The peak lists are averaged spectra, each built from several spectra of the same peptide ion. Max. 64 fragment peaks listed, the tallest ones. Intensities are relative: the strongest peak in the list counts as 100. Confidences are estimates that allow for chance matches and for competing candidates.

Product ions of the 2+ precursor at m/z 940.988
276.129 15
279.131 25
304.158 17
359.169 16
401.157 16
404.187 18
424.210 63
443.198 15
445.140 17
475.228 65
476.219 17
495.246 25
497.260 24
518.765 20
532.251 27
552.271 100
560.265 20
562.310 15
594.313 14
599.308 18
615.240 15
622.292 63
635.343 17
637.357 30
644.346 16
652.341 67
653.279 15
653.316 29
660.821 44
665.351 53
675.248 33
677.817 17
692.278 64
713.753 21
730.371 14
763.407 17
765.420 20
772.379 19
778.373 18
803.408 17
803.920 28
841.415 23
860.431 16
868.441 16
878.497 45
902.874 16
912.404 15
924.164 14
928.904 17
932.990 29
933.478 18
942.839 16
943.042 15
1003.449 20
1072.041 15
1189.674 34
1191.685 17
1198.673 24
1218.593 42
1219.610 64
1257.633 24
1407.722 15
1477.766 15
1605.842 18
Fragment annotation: 652.341 y5, 765.420 y6 +L, 878.497 y7 +L, 1189.674 y10 +PTI, 1477.766 y13 +AGC[+57.0215], 1605.842 y14 +Q, 803.408 y14^2+, 276.129 b2 +FQ, 404.187 b3 +Q, 475.228 b4 +A, 532.251 b5 +G, 692.278 b6 +C[+57.0215], 1003.449 b9 +PTI, 730.371 y13-H2O^2+, 675.248 b6-NH3, 803.920 y14^2+ isotope
Best hit: FQQAGC[+57.0215]PTILLSVQYR [99%]
Calculated mass: 1879.9615 Da | Backbone bonds with an ion: 8 of 15

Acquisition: Sample species: Zea mays. Ions fragmented via CID.